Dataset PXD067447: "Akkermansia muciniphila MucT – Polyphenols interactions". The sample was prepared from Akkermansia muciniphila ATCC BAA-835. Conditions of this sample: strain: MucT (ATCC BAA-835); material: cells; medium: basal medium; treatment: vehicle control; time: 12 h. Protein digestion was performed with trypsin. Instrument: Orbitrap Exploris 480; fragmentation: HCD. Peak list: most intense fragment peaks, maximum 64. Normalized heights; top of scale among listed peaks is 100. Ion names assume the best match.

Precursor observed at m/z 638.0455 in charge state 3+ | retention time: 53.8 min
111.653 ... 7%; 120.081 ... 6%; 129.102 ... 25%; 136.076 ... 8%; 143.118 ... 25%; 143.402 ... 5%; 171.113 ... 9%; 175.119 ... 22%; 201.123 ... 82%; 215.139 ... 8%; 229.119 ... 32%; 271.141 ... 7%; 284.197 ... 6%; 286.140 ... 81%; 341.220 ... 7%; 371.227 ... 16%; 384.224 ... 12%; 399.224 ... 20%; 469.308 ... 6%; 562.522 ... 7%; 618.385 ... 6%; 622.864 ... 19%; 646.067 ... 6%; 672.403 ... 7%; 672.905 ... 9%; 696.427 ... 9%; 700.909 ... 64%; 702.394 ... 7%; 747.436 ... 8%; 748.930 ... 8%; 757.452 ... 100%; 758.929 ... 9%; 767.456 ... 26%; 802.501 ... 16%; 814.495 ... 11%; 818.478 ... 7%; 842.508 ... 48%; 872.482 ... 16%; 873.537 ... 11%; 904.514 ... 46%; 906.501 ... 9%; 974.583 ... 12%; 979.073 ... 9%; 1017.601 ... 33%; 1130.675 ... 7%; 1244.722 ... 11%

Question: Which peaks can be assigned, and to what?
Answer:
  175.12 y1+ +R
  696.43 y5+
  767.46 y6+ +A
  904.51 y7+ +H
  1017.60 y8+ +L
  1130.68 y9+ +I
  1244.72 y10+ +N
  622.86 y10++
  672.40 y11++ +V
  700.91 y12++ +G
  757.45 y13++ +L
  842.51 y15++ +GI
  229.12 b2+ +DL
  286.14 b3+ +G
  399.22 b4+ +I
  748.93 y13-NH3++
  201.12 a2+
  371.23 a4+
  143.12 internal LG-CO
  171.11 internal LG
  271.14 internal GVN
  284.20 internal LGI
  341.22 internal NIL
  384.22 internal LGVN
  120.08 immonium F
  672.91 y11++ iso1

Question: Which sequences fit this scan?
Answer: {"DLGILGVNILHAVFFKR": "very high"}

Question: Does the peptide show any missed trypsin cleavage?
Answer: Missed after K16; count 1.

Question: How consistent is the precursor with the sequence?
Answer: Compared with the calculated m/z (638.0438), the error amounts to +2.7 ppm.

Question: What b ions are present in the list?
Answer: b2, b3 and b4.

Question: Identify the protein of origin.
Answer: Nicotinate-nucleotide adenylyltransferase (Amuc_2124, B2UPQ5), residues 156 to 172.